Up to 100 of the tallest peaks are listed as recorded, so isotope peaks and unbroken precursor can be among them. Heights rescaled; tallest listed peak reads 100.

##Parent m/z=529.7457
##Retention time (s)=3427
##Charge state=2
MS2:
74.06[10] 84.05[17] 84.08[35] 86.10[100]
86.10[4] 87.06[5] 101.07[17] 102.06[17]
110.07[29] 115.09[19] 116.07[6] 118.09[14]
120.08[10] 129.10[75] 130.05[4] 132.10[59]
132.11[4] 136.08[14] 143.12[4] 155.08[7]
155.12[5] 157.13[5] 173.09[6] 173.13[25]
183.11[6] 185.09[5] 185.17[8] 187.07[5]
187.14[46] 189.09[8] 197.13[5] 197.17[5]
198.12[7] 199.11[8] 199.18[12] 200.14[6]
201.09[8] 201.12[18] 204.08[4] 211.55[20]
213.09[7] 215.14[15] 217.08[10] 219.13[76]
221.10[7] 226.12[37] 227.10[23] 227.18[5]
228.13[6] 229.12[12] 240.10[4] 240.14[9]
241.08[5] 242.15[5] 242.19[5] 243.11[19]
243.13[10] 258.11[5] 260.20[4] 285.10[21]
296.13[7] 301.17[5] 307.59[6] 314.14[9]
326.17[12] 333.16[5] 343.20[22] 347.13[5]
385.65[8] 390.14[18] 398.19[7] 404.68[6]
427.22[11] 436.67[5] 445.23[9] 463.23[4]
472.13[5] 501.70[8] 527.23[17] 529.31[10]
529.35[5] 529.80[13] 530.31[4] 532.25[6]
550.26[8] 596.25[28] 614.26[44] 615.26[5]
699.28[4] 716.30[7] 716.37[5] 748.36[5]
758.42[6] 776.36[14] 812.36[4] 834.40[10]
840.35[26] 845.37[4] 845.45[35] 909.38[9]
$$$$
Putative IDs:
* HM[Oxidation]LESPESL - very high
Mods: oxidation on M2
Chemical formula: C44H71N11O17S
Calculated mass: 1057.4750 Da
Error: +1.7 ppm
Backbone bonds with an ion: 6 of 8
Precursor neutral mass: 1057.477 Da
Assignments: 84.05 = imm. E-H2O; 86.10 = imm. L/I; 102.06 = imm. E; 110.07 = imm. H; 132.10 = y1; 201.12 = y2-H2O; 219.13 = y2; 221.10 = b2-CH4SO; 285.10 = b2; 296.13 = internal-ESP-H2O; 314.14 = internal-ESP; 398.19 = b3; 427.22 = y4-H2O; 445.23 = y4; 463.23 = b4-CH4SO; 527.23 = b4; 550.26 = b5-CH4SO; 596.25 = b5-H2O; 614.26 = b5; 615.26 = b5 M+1; 776.36 = b7-CH4SO; 812.36 = a7; 840.35 = b7; 909.38 = b8-H2O

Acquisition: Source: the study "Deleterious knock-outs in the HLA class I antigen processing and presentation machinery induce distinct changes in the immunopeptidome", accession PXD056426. The sample is from Homo sapiens. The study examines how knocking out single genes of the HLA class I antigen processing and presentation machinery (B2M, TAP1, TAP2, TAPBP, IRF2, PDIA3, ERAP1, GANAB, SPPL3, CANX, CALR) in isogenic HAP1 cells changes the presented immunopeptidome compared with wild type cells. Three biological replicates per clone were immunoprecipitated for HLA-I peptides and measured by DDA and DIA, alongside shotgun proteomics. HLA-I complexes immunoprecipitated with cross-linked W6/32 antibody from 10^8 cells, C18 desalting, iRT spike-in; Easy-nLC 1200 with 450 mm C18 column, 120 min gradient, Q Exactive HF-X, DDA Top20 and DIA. Sample details: strain: HAP1; material: cultured cells; extract: HLA class I immunopeptides (W6/32 immunoprecipitation). Digestion: none; peptides measured without protease treatment. Method used for fragmentation: HCD.